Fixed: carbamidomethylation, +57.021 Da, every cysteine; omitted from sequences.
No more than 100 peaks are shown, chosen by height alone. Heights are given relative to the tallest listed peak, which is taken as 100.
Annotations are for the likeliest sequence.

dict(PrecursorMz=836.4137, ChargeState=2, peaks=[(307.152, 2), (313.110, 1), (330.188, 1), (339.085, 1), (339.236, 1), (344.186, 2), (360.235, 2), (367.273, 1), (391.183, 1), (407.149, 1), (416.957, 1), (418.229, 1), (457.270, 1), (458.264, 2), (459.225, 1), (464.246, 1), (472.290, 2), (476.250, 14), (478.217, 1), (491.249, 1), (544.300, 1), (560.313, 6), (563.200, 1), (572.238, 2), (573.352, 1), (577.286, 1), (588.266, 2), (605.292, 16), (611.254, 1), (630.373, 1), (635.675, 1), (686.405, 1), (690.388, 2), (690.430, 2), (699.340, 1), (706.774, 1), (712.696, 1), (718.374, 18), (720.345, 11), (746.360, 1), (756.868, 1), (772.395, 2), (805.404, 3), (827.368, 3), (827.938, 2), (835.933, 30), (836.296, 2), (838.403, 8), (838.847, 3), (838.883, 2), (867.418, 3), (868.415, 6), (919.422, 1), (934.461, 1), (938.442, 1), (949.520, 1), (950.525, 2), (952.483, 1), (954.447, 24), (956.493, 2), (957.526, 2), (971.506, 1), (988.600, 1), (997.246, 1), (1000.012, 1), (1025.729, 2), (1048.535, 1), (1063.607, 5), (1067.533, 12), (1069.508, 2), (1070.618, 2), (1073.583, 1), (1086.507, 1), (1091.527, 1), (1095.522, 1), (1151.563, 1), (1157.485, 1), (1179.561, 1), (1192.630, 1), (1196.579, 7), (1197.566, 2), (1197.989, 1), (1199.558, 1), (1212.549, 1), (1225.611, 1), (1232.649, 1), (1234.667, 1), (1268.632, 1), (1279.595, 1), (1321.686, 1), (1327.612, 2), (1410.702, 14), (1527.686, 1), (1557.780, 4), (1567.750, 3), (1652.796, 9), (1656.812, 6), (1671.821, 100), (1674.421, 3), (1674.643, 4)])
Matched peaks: 457.270 -> internal K(hib)EI, 459.225 -> b(3)-NH3, 476.250 -> b(3), 491.249 -> internal FK(hib)E, 544.300 -> internal K(hib)EIS, 560.313 -> y(5), 588.266 -> b(4)-NH3, 605.292 -> b(4), 718.374 -> b(5), 720.345 -> y(6), 805.404 -> b(6), 867.418 -> y(7), 934.461 -> b(7)-H2O, 952.483 -> b(7), 954.447 -> y(8), 1067.533 -> y(9), 1179.561 -> y(10)-NH3, 1196.579 -> y(10), 1199.558 -> b(9), 1327.612 -> b(10), 1410.702 -> y(11), 1557.780 -> y(12), 1671.821 -> prec
Match: NFK(hib)EISFCSQGIR
Estimated probability: 90%
Precursor error: +2.5 ppm | Matched intensity: 61% | Bond coverage: 10 of 12 | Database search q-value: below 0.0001 | Protein match: TBC1 domain family member 1 (Tbc1d1, Q60949) | Measured neutral mass: 1670.813 Da

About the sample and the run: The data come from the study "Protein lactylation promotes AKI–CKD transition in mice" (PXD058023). Sample species: Mus musculus. The study asks whether protein lactylation drives the transition from acute kidney injury to chronic kidney disease in mice. Severe and moderate ischemic AKI models (35 or 25 min bilateral renal ischemia) were compared, and the lactylome of kidney tissue was profiled over time after injury. Sample details: material: kidney. Digestion of the proteins employed trypsin. The spectra were recorded on timsTOF Pro. Multiply charged fragments may be listed at their singly charged m/z, since the data were charge-deconvoluted.